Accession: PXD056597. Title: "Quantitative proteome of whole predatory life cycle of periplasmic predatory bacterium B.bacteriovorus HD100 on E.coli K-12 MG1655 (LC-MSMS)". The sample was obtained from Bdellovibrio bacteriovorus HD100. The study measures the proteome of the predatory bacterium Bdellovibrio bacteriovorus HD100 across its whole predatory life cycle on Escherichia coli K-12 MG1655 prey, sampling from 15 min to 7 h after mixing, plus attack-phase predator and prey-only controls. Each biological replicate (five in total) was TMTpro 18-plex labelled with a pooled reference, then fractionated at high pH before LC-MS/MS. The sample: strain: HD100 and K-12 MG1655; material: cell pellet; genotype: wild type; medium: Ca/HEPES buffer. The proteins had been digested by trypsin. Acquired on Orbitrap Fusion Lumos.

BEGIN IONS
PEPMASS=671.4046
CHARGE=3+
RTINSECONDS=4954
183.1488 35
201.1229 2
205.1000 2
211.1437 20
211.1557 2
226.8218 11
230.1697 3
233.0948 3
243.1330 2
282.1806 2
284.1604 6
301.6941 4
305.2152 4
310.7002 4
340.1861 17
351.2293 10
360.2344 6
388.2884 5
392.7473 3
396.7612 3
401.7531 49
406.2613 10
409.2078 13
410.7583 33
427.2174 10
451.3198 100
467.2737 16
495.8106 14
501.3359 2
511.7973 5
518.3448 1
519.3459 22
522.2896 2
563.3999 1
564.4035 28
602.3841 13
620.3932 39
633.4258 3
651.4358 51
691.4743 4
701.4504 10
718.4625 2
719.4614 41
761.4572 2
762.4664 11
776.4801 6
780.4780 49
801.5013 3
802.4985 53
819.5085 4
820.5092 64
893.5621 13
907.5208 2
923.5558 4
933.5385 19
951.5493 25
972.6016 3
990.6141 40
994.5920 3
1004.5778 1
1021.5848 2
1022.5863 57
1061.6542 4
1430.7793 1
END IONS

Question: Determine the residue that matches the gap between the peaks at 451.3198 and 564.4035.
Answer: Observed difference: 113.0837. Matching residue: leucine or isoleucine (L/I). Residue mass: 113.0841.

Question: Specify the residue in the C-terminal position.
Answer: The residue is lysine (K).

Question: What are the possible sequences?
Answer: [TMTpro]-TITVTMAPIESIK[TMTpro]
Estimated confidence: very high
Alternative assignments: n/a

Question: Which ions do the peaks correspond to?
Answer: y1 = 451.3198; y2 = 564.4035; y3 = 651.4358; y4 = 780.4780; y5 = 893.5621; y6 = 990.6141; y6++ = 495.8106; y7 = 1061.6542; b1 = 406.2613; b2 = 519.3459; b3 = 620.3932; b4 = 719.4614; b5 = 820.5092; b6 = 951.5493; b7 = 1022.5863; y3-H2O = 633.4258; y4-H2O = 762.4664; y6-H2O = 972.6016; b2-H2O = 501.3359; b3-H2O = 602.3841; b4-H2O = 701.4504; b5-H2O = 802.4985; b6-H2O = 933.5385; b7-H2O = 1004.5778; b11-H2O = 1430.7793; a6 = 923.5558; a7 = 994.5920; PI-CO internal = 183.1488; TV internal = 201.1229; TM-CO internal = 205.1000; PI internal = 211.1437; TM internal = 233.0948; IE internal = 243.1330; API internal = 282.1806; PIE internal = 340.1861; PIES internal = 427.2174; tag ion = 305.2152

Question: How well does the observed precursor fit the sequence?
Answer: Calc. m/z 671.4034, error +1.8 ppm.

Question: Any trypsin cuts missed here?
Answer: Zero.

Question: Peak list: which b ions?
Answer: b1, b2, b3, b4, b5, b6 and b7.